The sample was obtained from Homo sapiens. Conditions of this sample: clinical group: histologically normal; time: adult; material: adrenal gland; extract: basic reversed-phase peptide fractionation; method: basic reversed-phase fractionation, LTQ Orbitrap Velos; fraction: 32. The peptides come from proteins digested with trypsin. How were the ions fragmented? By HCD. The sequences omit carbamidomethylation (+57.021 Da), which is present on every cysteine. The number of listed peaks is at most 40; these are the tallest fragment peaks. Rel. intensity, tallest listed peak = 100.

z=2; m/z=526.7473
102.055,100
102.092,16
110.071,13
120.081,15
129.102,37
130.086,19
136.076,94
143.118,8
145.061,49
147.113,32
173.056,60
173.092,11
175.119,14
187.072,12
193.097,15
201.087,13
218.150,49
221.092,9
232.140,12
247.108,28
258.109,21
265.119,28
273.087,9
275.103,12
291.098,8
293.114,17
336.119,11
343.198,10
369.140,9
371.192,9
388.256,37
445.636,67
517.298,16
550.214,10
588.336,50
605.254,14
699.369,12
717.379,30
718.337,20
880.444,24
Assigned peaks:
147.113	y1
218.150	y2
388.256	y4
517.298	y5
588.336	y6
717.379	y7
880.444	y8
173.056	b1
336.119	b2
129.102	y1-H2O
130.086	y1-NH3
699.369	y7-H2O
145.061	a1
173.092	int(EA-CO)
187.072	int(EG)
201.087	int(EA)
258.109	int(AEG)
265.119	int(YE-CO)
275.103	int(YE-H2O)
293.114	int(YE)
371.192	int(AEGI)
102.055	imm E
136.076	imm Y
Interpretation: [+43.0058]-EYEAEGIAK, secure, 99%
Calculated mass: 1051.4822 Da
Mass error: -2.0 ppm
Matched intensity: 73%
Protein match: Methylcrotonoyl-CoA carboxylase beta chain, mitochondrial (MCCC2, Q9HCC0)
Location: 412-420
Taxon: Homo sapiens
Measured neutral mass: 1051.480 Da
Order not fixed by the main ion series: G6-I7